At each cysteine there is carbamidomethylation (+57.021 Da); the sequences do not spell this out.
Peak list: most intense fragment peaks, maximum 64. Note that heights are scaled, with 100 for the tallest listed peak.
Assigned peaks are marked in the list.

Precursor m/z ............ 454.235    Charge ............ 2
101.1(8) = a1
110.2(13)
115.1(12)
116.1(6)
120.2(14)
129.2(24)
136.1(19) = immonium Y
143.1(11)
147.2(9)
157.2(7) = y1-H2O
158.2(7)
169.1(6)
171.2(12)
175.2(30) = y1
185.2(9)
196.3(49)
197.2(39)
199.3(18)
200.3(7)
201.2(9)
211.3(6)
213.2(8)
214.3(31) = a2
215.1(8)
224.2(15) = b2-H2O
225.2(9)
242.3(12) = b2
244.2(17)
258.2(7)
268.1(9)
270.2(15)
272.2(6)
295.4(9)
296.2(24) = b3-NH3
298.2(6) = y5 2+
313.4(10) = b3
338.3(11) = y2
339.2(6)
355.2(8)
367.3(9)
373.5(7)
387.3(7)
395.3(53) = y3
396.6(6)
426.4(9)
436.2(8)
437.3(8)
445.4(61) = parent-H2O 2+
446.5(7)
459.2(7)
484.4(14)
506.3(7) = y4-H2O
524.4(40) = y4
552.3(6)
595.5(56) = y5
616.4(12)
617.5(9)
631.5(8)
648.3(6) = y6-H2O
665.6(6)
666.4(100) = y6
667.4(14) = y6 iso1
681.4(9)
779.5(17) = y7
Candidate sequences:
#1 QLAAEGYR - 0.99
Monoisotopic mass: 906.4559 Da
Backbone bonds with an ion: 7 of 7

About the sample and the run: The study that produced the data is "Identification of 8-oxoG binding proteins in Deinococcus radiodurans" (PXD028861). Sample from Deinococcus radiodurans R1 = ATCC 13939 = DSM 20539. The study searches for proteins in Deinococcus radiodurans that preferentially bind RNA carrying the oxidative lesion 8-oxoG. Whole-cell lysates were pulled down with biotinylated RNA oligonucleotides carrying 8-oxoG or unmodified guanine, and the bound proteins were identified by LC-MS/MS and compared between the two baits. Recorded for this sample: strain: R1 (ATCC 13939); material: whole-cell lysate; genotype: wild type; treatment: 8-oxoG-modified RNA bait; medium: TGY; time: harvested at OD600 0.8; extract: RNA affinity pull-down eluate. The proteins had been digested by trypsin. These are HCD spectra. Fragment masses are of low resolution, good to about 0.5 m/z.